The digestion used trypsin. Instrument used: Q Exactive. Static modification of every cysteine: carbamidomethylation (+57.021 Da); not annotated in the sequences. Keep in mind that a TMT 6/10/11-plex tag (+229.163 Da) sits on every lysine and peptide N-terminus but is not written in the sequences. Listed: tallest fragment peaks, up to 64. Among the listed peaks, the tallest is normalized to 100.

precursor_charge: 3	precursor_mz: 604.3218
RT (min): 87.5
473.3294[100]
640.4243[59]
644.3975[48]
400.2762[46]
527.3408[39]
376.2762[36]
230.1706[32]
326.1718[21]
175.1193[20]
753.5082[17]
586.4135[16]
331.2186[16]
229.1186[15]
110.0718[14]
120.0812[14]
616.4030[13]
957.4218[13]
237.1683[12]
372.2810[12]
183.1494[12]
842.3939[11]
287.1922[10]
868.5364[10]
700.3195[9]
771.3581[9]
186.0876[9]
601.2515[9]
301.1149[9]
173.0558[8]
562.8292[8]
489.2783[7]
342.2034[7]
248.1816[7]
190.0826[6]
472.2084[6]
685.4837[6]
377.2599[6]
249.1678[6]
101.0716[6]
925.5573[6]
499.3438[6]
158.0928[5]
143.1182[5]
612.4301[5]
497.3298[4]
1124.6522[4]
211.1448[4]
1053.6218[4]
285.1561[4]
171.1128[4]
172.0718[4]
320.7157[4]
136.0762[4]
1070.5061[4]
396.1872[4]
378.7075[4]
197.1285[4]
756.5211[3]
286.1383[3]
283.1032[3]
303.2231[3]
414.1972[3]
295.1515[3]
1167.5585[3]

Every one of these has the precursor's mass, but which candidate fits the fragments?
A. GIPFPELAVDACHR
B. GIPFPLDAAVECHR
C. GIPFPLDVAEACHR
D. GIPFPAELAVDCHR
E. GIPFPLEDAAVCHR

Final answer: B, GIPFPLDAAVECHR.

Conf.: firm
Labelled peaks: 110.0718 (immonium H) | 120.0812 (immonium F) | 158.0928 (y1-NH3+) | 175.1193 (y1+) | 230.1706 (tag ion) | 287.1922 (b1+) | 295.1515 (y2-NH3+) | 326.1718 (internal PLD) | 372.2810 (a2+) | 400.2762 (b2+) | 472.2084 (y3+) | 497.3298 (b3+) | 601.2515 (y4+) | 616.4030 (a4+) | 644.3975 (b4+) | 700.3195 (y5+) | 771.3581 (y6+) | 842.3939 (y7+) | 957.4218 (y8+) | 1070.5061 (y9+) | 1167.5585 (y10+)